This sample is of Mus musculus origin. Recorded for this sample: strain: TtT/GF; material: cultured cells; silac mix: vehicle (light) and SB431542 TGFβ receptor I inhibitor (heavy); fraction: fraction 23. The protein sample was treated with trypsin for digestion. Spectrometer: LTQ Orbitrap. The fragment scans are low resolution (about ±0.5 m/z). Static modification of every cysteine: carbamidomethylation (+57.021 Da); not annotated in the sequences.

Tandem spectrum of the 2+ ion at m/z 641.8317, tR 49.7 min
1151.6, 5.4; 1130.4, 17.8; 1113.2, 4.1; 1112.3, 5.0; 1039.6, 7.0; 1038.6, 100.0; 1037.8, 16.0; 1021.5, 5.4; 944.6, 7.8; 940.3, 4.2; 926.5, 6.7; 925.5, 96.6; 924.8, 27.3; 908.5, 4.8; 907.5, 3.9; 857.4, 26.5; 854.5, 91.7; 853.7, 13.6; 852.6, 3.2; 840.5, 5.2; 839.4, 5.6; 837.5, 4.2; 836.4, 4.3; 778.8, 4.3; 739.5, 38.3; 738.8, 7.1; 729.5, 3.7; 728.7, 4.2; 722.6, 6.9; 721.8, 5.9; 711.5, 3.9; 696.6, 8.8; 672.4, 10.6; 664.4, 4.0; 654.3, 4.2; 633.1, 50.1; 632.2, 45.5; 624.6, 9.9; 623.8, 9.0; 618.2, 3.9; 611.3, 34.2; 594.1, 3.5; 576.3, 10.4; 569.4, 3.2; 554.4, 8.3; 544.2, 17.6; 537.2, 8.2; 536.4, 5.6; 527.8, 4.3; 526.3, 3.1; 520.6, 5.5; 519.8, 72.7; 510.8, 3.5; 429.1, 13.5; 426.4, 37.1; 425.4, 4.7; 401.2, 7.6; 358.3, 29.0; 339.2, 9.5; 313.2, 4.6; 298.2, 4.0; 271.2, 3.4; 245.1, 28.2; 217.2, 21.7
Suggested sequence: MLLADQGQSWK[+6.0201], 99%
Elemental formula: C50[13C]6H89N15O17S; Monoisotopic mass: 1281.6483 Da; Explained intensity: 77%
Fragment ions:
217.2  a2
245.1  b2
339.2  y2
358.3  b3
401.2  a4
426.4  y3
429.1  b4
519.8  y9^2
526.3  b5-18
536.4  y4-18
537.2  y4-17
544.2  b5
554.4  y4
576.3  y10^2
611.3  y5
633.1  prec-18^2
654.3  b6-18
672.4  b6
729.5  b7
739.5  y6
836.4  y7-18
839.4  b8-18
854.5  y7
857.4  b8
907.5  y8-18
908.5  y8-17
925.5  y8
944.6  b9
1021.5  y9-17
1038.6  y9
1039.6  y9 M+1
1130.4  b10
1151.6  y10